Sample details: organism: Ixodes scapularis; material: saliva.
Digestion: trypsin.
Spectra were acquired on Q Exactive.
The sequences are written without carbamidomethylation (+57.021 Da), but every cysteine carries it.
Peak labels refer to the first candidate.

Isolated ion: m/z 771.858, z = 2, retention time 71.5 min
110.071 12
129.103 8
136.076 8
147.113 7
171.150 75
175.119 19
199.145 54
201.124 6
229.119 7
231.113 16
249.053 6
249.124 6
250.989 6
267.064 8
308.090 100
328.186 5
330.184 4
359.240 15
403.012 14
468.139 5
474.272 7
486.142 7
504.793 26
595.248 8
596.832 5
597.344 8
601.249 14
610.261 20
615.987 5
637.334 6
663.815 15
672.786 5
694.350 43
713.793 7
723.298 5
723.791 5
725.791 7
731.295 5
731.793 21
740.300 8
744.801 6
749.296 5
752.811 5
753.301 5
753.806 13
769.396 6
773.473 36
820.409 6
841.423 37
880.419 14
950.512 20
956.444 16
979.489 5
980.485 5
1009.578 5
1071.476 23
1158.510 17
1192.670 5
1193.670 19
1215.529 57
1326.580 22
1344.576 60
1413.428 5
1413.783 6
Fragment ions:
175.12,y1 +R
359.24,y3 +AL
474.27,y4 +D
637.33,y5 +Y
694.35,y6 +G
841.42,y7 +F
956.44,y8 +D
1071.48,y9 +D
1158.51,y10 +S
1215.53,y11 +G
1344.58,y12 +E
672.79,y12++
199.15,b2 +VV
328.19,b3 +E
1326.58,y12-H2O
171.15,a2
201.12,VE-CO internal
229.12,VE internal
136.08,Imm-Y
Assignment: VVEGSDDFGYDALR
Match confidence: firm, 99%
Elemental formula: C67H99N17O25 | Intensity explained: 48% | Bond coverage: 11 of 13 | From protein: Heat shock protein 60 (8050439, B7PEV0) | Taxon: Ixodes scapularis | Neutral mass: 1541.701 Da | Order not fixed by the main ion series: A12-L13